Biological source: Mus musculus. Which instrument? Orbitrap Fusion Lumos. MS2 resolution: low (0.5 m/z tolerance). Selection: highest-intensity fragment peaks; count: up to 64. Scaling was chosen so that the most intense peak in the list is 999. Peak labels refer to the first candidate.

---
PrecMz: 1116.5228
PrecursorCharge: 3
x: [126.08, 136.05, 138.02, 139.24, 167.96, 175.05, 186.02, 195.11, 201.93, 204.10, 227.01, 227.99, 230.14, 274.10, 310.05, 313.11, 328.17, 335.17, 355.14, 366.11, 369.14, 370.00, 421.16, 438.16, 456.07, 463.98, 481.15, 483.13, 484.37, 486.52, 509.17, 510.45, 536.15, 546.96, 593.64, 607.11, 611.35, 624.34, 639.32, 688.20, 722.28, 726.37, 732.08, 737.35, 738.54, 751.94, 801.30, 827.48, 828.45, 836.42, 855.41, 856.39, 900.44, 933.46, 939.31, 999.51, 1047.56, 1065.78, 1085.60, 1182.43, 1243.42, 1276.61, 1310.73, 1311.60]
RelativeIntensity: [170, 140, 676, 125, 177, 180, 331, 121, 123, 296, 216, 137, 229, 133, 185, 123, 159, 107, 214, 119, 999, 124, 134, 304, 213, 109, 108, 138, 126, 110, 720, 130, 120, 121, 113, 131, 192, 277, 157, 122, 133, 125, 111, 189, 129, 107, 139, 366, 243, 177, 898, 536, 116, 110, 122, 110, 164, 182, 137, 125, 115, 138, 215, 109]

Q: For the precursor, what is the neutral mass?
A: The expression (m/z − 1.00728) × 3 evaluates to 3346.547 Da.

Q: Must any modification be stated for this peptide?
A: Yes - phosphorylation on S26.

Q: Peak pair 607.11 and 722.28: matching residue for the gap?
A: Here the gap is 115.17, a match for aspartate (D) with its residue mass of 115.03.

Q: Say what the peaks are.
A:
- 136.05: Y immonium
- 175.05: y1
- 355.14: b3
- 369.14: y3
- 370.00: y3+i
- 438.16: y4-98
- 509.17: y5-98
- 536.15: y4
- 607.11: y5
- 611.35: a6
- 624.34: y6-98
- 639.32: b6
- 722.28: y6
- 726.37: b7
- 737.35: y7-98 or b13^2
- 855.41: b8
- 856.39: b8+i
- 1047.56: y9-98
- 1182.43: b11
- 1243.42: y10-17
- 1276.61: y11-98
- 1310.73: b12

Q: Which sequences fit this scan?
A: RVVANVSEPETQYSVLNSNDYFIDAS[Phospho]PPR
Assignment confidence: 0.99

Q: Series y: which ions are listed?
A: y1, y3, y4, y5 and y6.